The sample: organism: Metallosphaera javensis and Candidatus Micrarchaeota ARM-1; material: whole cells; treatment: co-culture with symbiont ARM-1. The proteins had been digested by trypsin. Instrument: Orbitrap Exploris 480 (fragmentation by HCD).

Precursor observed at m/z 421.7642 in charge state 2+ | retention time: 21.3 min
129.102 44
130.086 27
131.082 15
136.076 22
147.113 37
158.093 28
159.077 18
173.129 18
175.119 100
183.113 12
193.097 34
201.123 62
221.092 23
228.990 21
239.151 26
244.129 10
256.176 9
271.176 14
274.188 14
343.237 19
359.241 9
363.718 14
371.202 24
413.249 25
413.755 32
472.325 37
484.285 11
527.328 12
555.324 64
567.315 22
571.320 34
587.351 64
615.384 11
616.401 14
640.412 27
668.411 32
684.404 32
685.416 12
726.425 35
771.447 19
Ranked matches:
1) VRDLAIR (confident)
Formula: C36H67N13O10
Calculated monoisotopic mass: 841.5134 Da
Precursor error: +0.5 ppm
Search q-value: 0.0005
Measured neutral mass: 841.514 Da
Residues the ladder does not order: V1-R2
Labelled peaks: y1+ 175.12, y3+ 359.24, y4+ 472.33, y5+ 587.35, b2+ 256.18, b3+ 371.20, b4+ 484.29, b5+ 555.32, b6+ 668.41, y1-NH3+ 158.09, y2-NH3+ 271.18, y6-NH3+ 726.43, y6-NH3++ 363.72, b2-NH3+ 239.15, a5+ 527.33, a6+ 640.41, p-NH3++ 413.25